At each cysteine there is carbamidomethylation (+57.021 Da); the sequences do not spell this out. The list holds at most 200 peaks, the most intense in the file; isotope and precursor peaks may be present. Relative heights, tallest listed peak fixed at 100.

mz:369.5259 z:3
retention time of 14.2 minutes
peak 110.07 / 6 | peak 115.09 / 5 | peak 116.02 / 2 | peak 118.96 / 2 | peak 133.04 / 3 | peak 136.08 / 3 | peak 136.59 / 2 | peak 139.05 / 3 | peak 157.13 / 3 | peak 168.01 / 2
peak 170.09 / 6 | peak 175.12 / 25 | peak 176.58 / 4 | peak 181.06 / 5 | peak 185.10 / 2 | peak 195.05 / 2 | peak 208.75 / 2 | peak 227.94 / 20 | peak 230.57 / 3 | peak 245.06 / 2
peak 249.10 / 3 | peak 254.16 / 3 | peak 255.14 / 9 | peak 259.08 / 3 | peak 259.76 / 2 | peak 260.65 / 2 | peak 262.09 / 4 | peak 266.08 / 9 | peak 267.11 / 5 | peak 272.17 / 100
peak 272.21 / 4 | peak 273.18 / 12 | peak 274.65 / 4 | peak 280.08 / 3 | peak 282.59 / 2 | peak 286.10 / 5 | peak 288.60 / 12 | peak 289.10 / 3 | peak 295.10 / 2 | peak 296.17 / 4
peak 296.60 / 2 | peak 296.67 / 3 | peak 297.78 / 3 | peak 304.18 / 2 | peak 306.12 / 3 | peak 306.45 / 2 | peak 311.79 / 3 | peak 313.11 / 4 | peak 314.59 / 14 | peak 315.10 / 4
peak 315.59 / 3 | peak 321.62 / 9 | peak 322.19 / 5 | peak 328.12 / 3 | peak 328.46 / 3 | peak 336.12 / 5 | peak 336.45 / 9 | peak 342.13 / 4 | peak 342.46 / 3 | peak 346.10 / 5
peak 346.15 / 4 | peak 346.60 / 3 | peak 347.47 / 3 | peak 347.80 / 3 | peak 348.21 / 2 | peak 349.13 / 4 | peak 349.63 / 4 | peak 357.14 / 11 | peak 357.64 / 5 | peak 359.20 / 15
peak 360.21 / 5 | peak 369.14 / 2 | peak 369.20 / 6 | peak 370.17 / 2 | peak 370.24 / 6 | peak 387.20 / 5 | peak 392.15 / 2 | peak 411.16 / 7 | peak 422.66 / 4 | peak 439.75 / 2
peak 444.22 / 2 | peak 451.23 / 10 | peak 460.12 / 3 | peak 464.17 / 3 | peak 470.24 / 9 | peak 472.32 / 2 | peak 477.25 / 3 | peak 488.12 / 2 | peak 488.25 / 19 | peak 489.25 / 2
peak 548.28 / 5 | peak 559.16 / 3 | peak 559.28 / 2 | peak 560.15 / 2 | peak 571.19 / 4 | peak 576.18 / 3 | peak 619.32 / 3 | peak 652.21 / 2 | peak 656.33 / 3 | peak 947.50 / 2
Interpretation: AIHEPAESPR
Chance of being right: 0.99
Modified residues: none
Chemical formula: C47H75N15O16
Monoisotopic mass: 1105.5516 Da
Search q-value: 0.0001
Observed mass: 1105.556 Da
Stretches of unproven order: A1-H3
Explained peaks:
y1: 175.12
y2: 272.17
y2^2+: 136.59
y3: 359.20
y4: 488.25
y5: 559.28
y6: 656.33
b3: 322.19
b4: 451.23
b5: 548.28
b5^2+: 274.65
b6: 619.32
y2-H2O: 254.16
y2-NH3: 255.14
y4-H2O: 470.24
b3-H2O: 304.18
a2: 157.13
int(HE-H2O): 249.10
int(HE): 267.11
int(IHEP): 477.25
H immonium: 110.07
y2 13C: 273.18
y4 13C: 489.25

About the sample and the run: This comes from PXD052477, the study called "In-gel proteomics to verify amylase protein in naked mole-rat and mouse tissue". Organisms in this study: Mus musculus and Heterocephalus glaber. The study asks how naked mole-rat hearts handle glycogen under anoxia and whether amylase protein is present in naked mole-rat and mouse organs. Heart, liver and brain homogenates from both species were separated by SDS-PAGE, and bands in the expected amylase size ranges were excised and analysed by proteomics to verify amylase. Recorded for this sample: extract: in-gel tryptic digest. Proteolysis: trypsin. Fragment spectra were generated by HCD and measured on Orbitrap Exploris 480.